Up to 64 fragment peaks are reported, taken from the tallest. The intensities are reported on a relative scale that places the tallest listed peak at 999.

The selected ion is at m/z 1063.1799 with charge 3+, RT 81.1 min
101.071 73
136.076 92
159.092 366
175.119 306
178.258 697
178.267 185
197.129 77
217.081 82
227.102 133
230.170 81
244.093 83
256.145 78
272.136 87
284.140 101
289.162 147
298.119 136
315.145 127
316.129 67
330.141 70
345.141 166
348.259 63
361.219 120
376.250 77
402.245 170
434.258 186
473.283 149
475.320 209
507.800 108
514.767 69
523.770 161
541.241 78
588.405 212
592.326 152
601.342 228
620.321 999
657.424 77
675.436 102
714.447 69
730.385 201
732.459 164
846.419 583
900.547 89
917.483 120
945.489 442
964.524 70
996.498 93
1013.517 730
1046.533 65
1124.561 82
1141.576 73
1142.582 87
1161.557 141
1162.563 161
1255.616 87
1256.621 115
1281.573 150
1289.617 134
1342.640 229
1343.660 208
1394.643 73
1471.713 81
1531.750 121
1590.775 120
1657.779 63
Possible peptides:
* (+304.21)-EGEPEVTDQLEWQSNQPWEQALNR (near certain)
PTMs: a TMTpro tag on the N-terminus
Molecular formula: C132[13C]7H208N36[15N]2O48
Precursor error: -0.0 ppm
Bonds covered: 18 of 23
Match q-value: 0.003
Measured neutral mass: 3186.518 Da
Cleavage: one end was not made by the enzyme
Stretches of unproven order: G2-E3, P4-E5, L10-E11, W12-Q13, P17-W18
Fragment assignments:
y1+ +R 175.119
y2+ +N 289.162
y3+ +L 402.245
y4+ +A 473.283
y5+ +Q 601.342
y6+ +E 730.385
y8+ +PW 1013.517
y9+ +Q 1141.576
y10+ +N 1255.616
y11+ +S 1342.640
b1+ +(+304.21)-E 434.258
b3+ +GE 620.321
b5+ +PE 846.419
b6+ +V 945.489
b7+ +T 1046.533
b8+ +D 1161.557
b9+ +Q 1289.617
b11+ +LE 1531.750
y2-NH3+ 272.136
y8-NH3+ 996.498
y19-H2O++ 1162.563
a3+ 592.326
internal-TD 217.081
internal-EP 227.102
internal-DQ 244.093
internal-PW-CO 256.145
internal-PW 284.140
internal-EW-H2O 298.119
internal-WQ 315.145
internal-EW 316.129
internal-QSN 330.141
internal-TDQ 345.141
internal-QPWE 541.241
immonium Q 101.071
immonium W 159.092
y9+ isotope 1142.582
y10+ isotope 1256.621

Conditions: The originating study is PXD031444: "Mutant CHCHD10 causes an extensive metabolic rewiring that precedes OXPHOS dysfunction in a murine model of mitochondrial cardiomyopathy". Organism(s): Mus musculus. Sample details: material: heart. Cleaved with trypsin. Measured on Orbitrap Fusion Lumos (HCD).